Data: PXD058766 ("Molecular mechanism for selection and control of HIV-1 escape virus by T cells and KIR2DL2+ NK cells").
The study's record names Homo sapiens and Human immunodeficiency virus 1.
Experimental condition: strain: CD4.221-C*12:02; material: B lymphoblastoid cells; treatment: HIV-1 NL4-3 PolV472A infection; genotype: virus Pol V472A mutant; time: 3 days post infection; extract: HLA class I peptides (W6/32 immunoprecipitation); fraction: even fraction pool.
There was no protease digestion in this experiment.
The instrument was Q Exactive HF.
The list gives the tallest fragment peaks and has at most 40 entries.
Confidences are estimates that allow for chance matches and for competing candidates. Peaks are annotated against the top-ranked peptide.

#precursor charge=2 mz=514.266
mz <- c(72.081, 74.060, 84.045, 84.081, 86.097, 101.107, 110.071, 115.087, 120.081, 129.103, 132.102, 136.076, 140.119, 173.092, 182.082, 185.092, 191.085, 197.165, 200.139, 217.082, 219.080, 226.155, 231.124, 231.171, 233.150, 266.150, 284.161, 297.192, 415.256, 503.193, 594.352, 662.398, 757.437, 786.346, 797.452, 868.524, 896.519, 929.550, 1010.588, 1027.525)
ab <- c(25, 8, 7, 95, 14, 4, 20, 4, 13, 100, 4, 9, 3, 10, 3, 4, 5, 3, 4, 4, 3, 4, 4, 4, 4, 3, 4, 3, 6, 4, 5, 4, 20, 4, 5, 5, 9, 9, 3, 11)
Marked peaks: [(503.193, "y4"), (786.346, "y7 +SPV"), (662.398, "b6"), (101.107, "a1"), (1027.525, "p"), (72.081, "Imm-V"), (84.045, "Imm-E-18"), (84.081, "Imm-K-17"), (86.097, "Imm-L/I"), (110.071, "Imm-H")]
ID: KLSPVHSEM [highly likely, 90%]
Elemental formula: C44H74N12O14S | Theoretical neutral mass: 1026.5168 Da | Matched intensity: 42% | Bond coverage: 3 of 8 | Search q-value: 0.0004 | Source protein: Histone-lysine N-methyltransferase ASH1L (ASH1L, Q9NR48) | Taxon: Homo sapiens | Order not shown by the fragments: K1-L2, S3-V5, S7-M9